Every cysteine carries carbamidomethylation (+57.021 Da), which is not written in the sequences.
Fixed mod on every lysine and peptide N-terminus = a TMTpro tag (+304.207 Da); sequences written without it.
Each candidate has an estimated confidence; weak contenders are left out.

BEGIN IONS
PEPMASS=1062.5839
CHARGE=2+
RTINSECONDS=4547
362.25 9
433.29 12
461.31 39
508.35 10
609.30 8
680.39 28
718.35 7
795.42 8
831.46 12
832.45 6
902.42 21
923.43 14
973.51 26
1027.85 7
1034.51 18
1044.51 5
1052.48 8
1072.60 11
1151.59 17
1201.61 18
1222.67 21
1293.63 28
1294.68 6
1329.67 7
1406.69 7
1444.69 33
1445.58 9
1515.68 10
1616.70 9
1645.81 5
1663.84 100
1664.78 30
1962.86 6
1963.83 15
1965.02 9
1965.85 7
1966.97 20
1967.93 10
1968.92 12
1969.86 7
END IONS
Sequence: GVPCIAAVEQDATGK (0.99)
Modifications: only the fixed ones; Chemical formula: C79[13C]14H156N20[15N]4O29S; Error: -0.4 ppm; Cleavages seen: 12 of 14; Protein match: Ketol-acid reductoisomerase (NADP(+)) (ilvC, A0A291QG73); Location: 146-160; Stretches of unproven order: P3-C4, G14-K15
Assigned peaks: 362.25 (b1), 433.29 (a2 or y1-18), 461.31 (b2), 508.35 (y2), 609.30 (y3), 680.39 (y4), 718.35 (b4), 795.42 (y5), 831.46 (b5), 902.42 (b6), 923.43 (y6), 973.51 (b7), 1034.51 (y7-18), 1044.51 (a8), 1052.48 (y7), 1072.60 (b8), 1151.59 (y8), 1201.61 (b9), 1222.67 (y9), 1293.63 (y10), 1294.68 (y10 13C), 1329.67 (b10), 1406.69 (y11), 1444.69 (b11), 1445.58 (b11 13C), 1515.68 (b12), 1616.70 (b13), 1663.84 (y13), 1664.78 (y13 13C)

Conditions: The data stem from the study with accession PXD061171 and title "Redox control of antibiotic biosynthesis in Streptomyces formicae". Biological source: Streptomyces formicae. Sample details: material: whole-cell biomass; medium: SFM agar; time: 5 days growth. Proteolysis was carried out with trypsin. Data were collected with CID fragmentation on Orbitrap Eclipse. Low-resolution MS/MS; allow 0.5 m/z on fragment masses.